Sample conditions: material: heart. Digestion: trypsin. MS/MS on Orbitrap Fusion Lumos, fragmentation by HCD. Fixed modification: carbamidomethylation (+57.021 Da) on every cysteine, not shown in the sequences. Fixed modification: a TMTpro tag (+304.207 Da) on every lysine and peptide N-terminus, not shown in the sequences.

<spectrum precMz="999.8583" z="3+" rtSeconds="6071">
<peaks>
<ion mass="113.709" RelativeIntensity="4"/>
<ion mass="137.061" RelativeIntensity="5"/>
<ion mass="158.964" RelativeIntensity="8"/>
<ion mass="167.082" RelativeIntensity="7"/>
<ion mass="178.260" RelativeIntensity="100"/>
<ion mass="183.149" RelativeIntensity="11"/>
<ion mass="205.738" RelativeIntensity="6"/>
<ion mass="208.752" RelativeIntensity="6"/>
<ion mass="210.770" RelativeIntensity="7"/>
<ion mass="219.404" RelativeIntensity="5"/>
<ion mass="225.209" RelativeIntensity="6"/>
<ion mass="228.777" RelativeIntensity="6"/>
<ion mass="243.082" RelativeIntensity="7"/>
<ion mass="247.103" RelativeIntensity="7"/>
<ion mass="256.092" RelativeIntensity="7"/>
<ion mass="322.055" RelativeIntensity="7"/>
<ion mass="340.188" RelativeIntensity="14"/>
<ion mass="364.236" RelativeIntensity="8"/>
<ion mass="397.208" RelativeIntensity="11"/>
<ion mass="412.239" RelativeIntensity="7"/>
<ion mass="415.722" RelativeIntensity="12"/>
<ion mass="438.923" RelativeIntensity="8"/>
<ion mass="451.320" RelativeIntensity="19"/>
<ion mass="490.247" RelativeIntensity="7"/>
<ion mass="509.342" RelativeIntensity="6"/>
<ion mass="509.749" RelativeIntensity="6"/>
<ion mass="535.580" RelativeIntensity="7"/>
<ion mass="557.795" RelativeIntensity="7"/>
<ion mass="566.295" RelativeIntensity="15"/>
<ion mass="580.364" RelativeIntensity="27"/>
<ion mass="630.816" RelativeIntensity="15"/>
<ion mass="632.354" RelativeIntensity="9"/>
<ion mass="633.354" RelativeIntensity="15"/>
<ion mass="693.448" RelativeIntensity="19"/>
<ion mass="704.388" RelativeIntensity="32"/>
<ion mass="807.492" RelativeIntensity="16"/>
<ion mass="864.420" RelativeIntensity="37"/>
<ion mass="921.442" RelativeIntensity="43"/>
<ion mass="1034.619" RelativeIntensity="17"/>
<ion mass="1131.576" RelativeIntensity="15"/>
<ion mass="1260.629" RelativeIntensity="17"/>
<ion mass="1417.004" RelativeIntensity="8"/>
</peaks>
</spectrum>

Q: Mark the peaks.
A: 451.320 y1 +K, 580.364 y2 +E, 693.448 y3 +L, 807.492 y4 +N, 1034.619 y6 +VQ, 633.354 b3 +AQE, 704.388 b4 +A, 864.420 b5 +C, 921.442 b6 +G, 1131.576 b8 +PL, 1260.629 b9 +E, 340.188 int(PLE), 397.208 int(GPLE)

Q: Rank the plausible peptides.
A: AQEACGPLEMDSALSVVQNLEK (confidence 99%)

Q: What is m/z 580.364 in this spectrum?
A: m/z 580.364 represents y2, namely the last 2 residues (EK), charge 1+.

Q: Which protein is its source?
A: Talin-1 (Tln1, P26039), residues 1041 to 1062.